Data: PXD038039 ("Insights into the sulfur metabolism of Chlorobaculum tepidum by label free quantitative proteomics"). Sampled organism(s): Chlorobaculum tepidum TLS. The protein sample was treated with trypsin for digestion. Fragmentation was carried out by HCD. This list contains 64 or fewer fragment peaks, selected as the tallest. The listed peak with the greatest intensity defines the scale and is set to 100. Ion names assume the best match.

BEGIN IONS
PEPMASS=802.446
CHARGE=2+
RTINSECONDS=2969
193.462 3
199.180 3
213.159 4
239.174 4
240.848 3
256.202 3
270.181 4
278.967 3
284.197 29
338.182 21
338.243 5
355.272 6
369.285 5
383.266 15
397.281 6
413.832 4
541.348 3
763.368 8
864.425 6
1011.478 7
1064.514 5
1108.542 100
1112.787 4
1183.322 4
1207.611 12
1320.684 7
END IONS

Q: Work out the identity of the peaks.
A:
338.182 y2
763.368 y6
864.425 y7
1108.542 y9
1207.611 y10
1320.684 y11
284.197 b3
397.281 b4
256.202 a3
369.285 a4
213.159 IV internal
383.266 GIIV internal

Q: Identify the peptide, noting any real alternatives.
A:
1. IGIIVPFTPVNDYR (0.99)

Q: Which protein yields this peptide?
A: Magnesium-chelatase 67 kDa subunit (bchD, Q93SW0), residues 159 to 172.

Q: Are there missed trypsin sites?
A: No site was missed.

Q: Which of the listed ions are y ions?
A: y2, y6, y7, y9, y10 and y11.

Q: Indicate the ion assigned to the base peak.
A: m/z 1108.542 is due to y9, that is, the last 9 residues (PFTPVNDYR), charge 1+.